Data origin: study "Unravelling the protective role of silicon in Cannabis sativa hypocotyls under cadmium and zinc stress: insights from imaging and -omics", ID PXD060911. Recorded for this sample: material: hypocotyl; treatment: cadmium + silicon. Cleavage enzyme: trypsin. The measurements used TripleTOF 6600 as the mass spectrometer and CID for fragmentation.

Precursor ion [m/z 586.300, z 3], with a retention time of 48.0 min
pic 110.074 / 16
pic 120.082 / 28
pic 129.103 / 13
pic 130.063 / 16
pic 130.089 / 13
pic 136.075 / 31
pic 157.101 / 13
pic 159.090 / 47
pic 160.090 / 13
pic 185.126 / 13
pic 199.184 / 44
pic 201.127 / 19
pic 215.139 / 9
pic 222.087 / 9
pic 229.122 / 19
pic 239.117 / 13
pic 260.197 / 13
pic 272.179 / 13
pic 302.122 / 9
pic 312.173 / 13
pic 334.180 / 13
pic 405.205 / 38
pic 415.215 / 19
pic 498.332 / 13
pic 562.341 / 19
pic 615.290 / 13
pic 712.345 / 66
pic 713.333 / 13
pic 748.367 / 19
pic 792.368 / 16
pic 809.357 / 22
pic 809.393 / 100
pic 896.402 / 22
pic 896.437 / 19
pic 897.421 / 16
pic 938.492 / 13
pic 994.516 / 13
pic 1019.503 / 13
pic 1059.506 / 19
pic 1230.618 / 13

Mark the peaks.
y5: 615.290
y6 +P: 712.345
y7 +P: 809.393
y7 2+: 405.205
y8 +S: 896.437
y9 +Y: 1059.506
b2 +LD: 229.122
y7-NH3: 792.368
a2: 201.127
GIY internal: 334.180
imm. H: 110.074
imm. Y: 136.075
imm. W: 159.090

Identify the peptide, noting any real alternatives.
LDWLGIYSPPSSEHR
Probability: 99%